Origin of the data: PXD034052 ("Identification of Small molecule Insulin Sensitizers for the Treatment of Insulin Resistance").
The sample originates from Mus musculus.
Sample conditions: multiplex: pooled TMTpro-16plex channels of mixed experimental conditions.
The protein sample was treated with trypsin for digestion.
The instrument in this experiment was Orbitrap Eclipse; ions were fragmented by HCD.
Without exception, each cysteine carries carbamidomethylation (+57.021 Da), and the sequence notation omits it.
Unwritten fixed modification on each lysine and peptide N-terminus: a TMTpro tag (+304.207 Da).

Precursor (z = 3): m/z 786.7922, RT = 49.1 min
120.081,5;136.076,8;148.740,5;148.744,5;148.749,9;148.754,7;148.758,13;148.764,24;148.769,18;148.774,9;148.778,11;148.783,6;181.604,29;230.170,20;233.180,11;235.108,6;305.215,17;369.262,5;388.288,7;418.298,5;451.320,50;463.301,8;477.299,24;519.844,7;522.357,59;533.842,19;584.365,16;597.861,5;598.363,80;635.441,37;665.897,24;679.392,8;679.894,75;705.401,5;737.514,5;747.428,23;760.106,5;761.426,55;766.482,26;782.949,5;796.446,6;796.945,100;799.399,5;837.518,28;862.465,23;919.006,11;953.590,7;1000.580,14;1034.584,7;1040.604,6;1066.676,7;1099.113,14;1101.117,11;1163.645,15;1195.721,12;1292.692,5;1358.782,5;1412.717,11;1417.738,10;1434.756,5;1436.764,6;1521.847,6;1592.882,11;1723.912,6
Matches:
1. KSEIEYYAMLAK | 0.99
Calculated mass: 2357.3486 Da
Matched intensity: 66%
Bond coverage: 10 of 11
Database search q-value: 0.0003
Protein: Large ribosomal subunit protein eL30 (Rpl30, P62889)
Location: 57-68
Species: Mus musculus
Marked peaks:
120.081,5 [none];136.076,8 [imm Y];148.740,5 [none];148.744,5 [none];148.749,9 [none];148.754,7 [none];148.758,13 [none];148.764,24 [none];148.769,18 [none];148.774,9 [none];148.778,11 [none];148.783,6 [none];181.604,29 [none];230.170,20 [none];233.180,11 [none];235.108,6 [internal YA];305.215,17 [whole tag];369.262,5 [b(1)++];388.288,7 [none];418.298,5 [none];451.320,50 [y(1)];463.301,8 [none];477.299,24 [b(3)++];519.844,7 [none];522.357,59 [y(2)];533.842,19 [b(4)++];584.365,16 [none];597.861,5 [none];598.363,80 [b(5)++];635.441,37 [y(3)];665.897,24 [none];679.392,8 [none];679.894,75 [b(6)++];705.401,5 [none];737.514,5 [b(1)];747.428,23 [none];760.106,5 [none];761.426,55 [b(7)++];766.482,26 [y(4)];782.949,5 [none];796.446,6 [none];796.945,100 [b(8)++];799.399,5 [none];837.518,28 [y(5)];862.465,23 [b(9)++];919.006,11 [b(10)++];953.590,7 [b(3)];1000.580,14 [y(6)];1034.584,7 [none];1040.604,6 [none];1066.676,7 [b(4)];1099.113,14 [none];1101.117,11 [none];1163.645,15 [y(7)];1195.721,12 [b(5)];1292.692,5 [y(8)];1358.782,5 [b(6)];1412.717,11 [none];1417.738,10 [none];1434.756,5 [none];1436.764,6 [none];1521.847,6 [b(7)];1592.882,11 [b(8)];1723.912,6 [b(9)]